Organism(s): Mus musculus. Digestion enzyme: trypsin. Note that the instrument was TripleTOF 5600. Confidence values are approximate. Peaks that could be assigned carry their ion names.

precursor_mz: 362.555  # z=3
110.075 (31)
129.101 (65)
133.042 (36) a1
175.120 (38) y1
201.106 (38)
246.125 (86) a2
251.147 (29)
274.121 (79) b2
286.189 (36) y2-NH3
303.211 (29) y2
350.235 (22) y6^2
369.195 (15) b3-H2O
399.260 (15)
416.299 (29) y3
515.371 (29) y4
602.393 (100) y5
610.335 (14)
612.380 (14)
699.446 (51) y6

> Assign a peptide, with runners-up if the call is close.
C[Carbamidomethyl]IIPSVIKR (confidence 0.99)